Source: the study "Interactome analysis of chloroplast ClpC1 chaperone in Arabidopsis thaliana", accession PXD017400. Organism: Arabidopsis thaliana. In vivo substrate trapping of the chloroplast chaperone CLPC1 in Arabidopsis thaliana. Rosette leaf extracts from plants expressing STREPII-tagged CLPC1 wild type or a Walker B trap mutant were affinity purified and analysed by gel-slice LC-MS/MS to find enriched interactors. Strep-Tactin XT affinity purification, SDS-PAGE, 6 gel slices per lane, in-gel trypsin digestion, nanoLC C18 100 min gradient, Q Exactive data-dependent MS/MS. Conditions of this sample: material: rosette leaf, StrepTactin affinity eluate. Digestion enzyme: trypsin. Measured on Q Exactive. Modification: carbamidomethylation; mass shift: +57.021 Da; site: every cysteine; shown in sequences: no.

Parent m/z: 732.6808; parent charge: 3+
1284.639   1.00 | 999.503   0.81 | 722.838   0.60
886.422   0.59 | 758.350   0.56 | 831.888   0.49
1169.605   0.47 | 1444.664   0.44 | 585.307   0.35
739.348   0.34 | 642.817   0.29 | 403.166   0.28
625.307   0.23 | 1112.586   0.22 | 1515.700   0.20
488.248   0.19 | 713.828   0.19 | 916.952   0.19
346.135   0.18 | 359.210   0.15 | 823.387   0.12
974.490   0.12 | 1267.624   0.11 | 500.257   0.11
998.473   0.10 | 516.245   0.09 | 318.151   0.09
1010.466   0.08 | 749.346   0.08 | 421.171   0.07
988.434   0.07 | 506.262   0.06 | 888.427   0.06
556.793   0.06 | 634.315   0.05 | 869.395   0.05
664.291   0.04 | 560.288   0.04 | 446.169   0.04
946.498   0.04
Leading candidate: EAYGLFACN(+0.98)GILFNHESPR, near certain
Molecular formula: C98H142N26O30S
Precursor mass error: +4.5 ppm
Matched intensity: 94%
Bonds covered: 15 of 18
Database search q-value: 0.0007
Protein: GDP-mannose 4,6 dehydratase 2 (MUR1, P93031)
Residues: 201-219
Taxon: Arabidopsis thaliana
Residues the ladder does not order: E1-A2, S17-R19
Fragment assignments:
1284.639   1.00 [y11] | 999.503   0.81 [y8] | 722.838   0.60 [y12^2]
886.422   0.59 [y7] | 758.350   0.56 [y13^2] | 831.888   0.49 [y14^2]
1169.605   0.47 [y10] | 1444.664   0.44 [y12] | 585.307   0.35 [y10^2]
739.348   0.34 [y6] | 642.817   0.29 [y11^2] | 403.166   0.28 [b4-H2O]
625.307   0.23 [y5] | 1112.586   0.22 [y9] | 1515.700   0.20 [y13]
488.248   0.19 [y4] | 713.828   0.19 [y12-H2O^2] | 916.952   0.19 [y16^2]
346.135   0.18 [b3-H2O] | 359.210   0.15 [y3] | 823.387   0.12 [y14-NH3^2]
974.490   0.12 [none] | 1267.624   0.11 [y11-NH3] | 500.257   0.11 [y8^2]
998.473   0.10 [y17^2] | 516.245   0.09 [b5-H2O] | 318.151   0.09 [none]
1010.466   0.08 [none] | 749.346   0.08 [y13-H2O^2] | 421.171   0.07 [b4]
988.434   0.07 [none] | 506.262   0.06 [none] | 888.427   0.06 [y15^2]
556.793   0.06 [y9^2] | 634.315   0.05 [y11-NH3^2] | 869.395   0.05 [y7-NH3]
664.291   0.04 [none] | 560.288   0.04 [none] | 446.169   0.04 [int. CN(+0.98)GI]
946.498   0.04 [none]